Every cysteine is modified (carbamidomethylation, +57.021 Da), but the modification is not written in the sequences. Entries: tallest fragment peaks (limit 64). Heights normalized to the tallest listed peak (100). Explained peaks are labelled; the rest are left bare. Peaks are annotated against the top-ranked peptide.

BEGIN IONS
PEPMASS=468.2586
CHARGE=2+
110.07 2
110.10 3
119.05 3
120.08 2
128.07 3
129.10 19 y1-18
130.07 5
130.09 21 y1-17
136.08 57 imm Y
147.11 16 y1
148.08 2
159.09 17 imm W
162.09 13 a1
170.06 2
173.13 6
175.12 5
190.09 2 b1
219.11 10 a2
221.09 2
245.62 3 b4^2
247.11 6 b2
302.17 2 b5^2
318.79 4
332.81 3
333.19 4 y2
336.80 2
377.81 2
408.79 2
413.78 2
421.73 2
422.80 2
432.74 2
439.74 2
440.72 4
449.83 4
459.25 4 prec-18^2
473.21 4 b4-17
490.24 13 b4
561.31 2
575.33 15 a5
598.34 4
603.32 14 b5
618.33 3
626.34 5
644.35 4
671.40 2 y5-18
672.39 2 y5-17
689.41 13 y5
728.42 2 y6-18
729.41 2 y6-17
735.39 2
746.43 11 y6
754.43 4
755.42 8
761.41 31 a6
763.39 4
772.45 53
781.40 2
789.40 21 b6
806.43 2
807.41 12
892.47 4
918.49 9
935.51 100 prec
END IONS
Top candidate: [Delta:H(2)C(2)]-YGSRLWK
Confidence: 0.70
Could also be: another sequence or form (prob. 0.30)
Measured neutral mass: 934.503 Da

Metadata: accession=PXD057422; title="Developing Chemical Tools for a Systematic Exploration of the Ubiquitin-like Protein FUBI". The biological material was derived from Homo sapiens. Sample conditions: strain: HEK293T; material: cell lysate pulldown; extract: neutravidin affinity pulldown. Digestion was done with trypsin. Instrument = Orbitrap Exploris 480. Fragment m/z values are singly charged equivalents where a charge could be assigned, and as recorded otherwise.